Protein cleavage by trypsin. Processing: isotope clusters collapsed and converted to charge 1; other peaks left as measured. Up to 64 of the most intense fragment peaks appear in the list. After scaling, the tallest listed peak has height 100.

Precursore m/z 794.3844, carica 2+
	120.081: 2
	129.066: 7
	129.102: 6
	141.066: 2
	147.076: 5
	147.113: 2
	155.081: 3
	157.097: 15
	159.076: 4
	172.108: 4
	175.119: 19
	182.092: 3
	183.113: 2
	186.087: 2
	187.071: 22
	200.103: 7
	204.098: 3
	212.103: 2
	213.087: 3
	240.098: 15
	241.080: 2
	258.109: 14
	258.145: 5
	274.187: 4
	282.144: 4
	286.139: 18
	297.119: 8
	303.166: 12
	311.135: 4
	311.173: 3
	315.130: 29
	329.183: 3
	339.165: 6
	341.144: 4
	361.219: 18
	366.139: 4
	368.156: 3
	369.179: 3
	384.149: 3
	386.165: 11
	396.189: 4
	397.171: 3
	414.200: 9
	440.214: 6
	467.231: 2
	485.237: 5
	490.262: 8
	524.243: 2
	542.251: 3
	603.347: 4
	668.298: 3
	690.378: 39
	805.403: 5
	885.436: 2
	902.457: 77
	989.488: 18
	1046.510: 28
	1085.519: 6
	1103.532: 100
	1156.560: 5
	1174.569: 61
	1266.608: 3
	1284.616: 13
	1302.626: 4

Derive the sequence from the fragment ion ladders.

At charge 2+, a precursor m/z of 794.3844 gives a neutral mass of 1586.754 Da.

y series, reading in from the C-terminus, initial value water plus a proton (19.018):
y1 175.119: +156.101 = R
y2 274.187: +99.068 = V
y3 361.219: +87.032 = S
y4 490.262: +129.043 = E
y5 603.347: +113.085 = L/I
y6 690.378: +87.031 = S
y7 805.403: +115.025 = D
y8 902.457: +97.054 = P
y9 989.488: +87.031 = S
y10 1046.510: +57.022 = G
y11 1103.532: +57.022 = G
y12 1174.569: +71.037 = A
y13 1302.626: +128.057 = Q
End of the y ladder to MH+: 285.14 = a gap (could be E + R, or V + W, in either order)

b ions, from the N-terminus, starting at a proton (1.007):
b ion 157.097: +156.090 = a gap (could be R, or G + V, in either order)
b ion 286.139: +129.042 = E
b ion 414.200: +128.061 = Q
b ion 485.237: +71.037 = A

Putting the steps together: [156.090 Da]EQAGGSPDSLESVR. This is not a full sequence. L = Leu or Ile.

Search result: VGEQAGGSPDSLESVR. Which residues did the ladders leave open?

156.090: VG, 156.090 by calculation
The peptide's calculated mass is 1586.754 Da.

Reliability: 99%
Fragment annotation: internal AG (129.066), a2 (129.102), b2 (157.097), internal GE-CO (159.076), internal QA-CO (172.108), y1 (175.119), internal AGG (186.087), internal GE (187.071), internal QA (200.103), internal PD (213.087), internal EQ-H2O (240.098), internal EQ (258.109), a3 (258.145), y2 (274.187), b3 (286.139), internal GEQ-H2O (297.119), internal GEQ (315.130), y3 (361.219), internal GEQA (386.165), b4-H2O (396.189), b4-NH3 (397.171), b4 (414.200), b5 (485.237), y4 (490.262), b6-H2O (524.243), y5 (603.347), b8-H2O (668.298), y6 (690.378), y7 (805.403), y8-NH3 (885.436), y8 (902.457), y9 (989.488), y10 (1046.510), y11-H2O (1085.519), y11 (1103.532), y12-H2O (1156.560), y12 (1174.569), y13-H2O (1284.616), y13 (1302.626)